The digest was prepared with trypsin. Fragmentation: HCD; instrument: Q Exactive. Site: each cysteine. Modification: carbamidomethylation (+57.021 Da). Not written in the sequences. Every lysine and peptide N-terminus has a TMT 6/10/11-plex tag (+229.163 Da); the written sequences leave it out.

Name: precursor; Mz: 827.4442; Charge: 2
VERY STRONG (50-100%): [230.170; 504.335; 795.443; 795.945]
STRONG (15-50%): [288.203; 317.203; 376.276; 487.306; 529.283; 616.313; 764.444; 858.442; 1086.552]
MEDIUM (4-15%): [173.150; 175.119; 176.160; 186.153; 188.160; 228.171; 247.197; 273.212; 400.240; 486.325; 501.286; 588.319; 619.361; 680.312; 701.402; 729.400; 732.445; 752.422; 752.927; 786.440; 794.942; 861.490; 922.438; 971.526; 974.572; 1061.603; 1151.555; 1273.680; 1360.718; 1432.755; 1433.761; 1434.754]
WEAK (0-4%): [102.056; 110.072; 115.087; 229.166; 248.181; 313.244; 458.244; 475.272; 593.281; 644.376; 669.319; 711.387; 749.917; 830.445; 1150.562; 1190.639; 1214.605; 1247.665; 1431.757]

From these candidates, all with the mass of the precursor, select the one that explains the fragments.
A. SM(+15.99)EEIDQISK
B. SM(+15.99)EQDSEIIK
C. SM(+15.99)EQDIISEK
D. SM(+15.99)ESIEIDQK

Final answer: D, SM(+15.99)ESIEIDQK. The number of matched b and y ions is 5 for A, 5 for B, 5 for C and 12 for D.

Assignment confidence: 99%
Explained peaks: 376.276 is y1+; 504.335 is y2+; 619.361 is y3+; 732.445 is y4+; 861.490 is y5+; 974.572 is y6+; 1061.603 is y7+; 1190.639 is y8+; 317.203 is b1+; 593.281 is b3+; 680.312 is b4+; 922.438 is b6+; 486.325 is y2-H2O+; 487.306 is y2-NH3+; 1273.680 is y9-CH4SO+; 400.240 is b2-CH4SO+; 529.283 is b3-CH4SO+; 616.313 is b4-CH4SO+; 729.400 is b5-CH4SO+; 858.442 is b6-CH4SO+; 971.526 is b7-CH4SO+; 1086.552 is b8-CH4SO+; 1214.605 is b9-CH4SO+; 795.443 is parent-CH4SO++; 102.056 is imm E; 230.170 is intact tag; 795.945 is parent-CH4SO++ iso1